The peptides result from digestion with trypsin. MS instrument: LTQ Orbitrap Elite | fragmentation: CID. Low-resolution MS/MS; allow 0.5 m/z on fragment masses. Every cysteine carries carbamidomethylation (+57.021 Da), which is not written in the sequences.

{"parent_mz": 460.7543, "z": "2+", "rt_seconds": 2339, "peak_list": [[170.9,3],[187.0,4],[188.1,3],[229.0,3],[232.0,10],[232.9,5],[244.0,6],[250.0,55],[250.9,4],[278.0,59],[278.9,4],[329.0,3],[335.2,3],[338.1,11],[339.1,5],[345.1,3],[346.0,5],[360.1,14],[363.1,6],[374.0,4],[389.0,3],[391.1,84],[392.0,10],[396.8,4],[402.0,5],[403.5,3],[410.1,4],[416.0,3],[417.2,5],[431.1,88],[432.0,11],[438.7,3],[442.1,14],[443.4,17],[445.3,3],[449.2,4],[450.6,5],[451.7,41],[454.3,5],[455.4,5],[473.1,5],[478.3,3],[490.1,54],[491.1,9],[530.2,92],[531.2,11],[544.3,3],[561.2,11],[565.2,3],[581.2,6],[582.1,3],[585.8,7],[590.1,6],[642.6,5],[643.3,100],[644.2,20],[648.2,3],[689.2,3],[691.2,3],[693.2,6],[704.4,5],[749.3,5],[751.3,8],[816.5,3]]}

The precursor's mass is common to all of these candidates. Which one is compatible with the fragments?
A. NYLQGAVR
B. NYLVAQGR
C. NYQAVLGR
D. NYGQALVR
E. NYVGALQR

Choice B (NYLVAQGR). Ion types: b and y; matched: 7 for A, 11 for B, 6 for C, 4 for D and 6 for E.

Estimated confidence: firm, 99%
Labelled peaks:
ion	m/z
y6	643.3
y5	530.2
y4	431.1
b3	391.1
b2	278.0
a2	250.0
b4	490.1
precursor-H2O²⁺	451.7
y6 13C	644.2
y3	360.1
b5	561.2
y4 13C	432.0
y5 13C	531.2
y2	232.0
b3 13C	392.0
b4 13C	491.1
a3	363.1
b4-NH3	473.1
b3-NH3	374.0
b6	689.2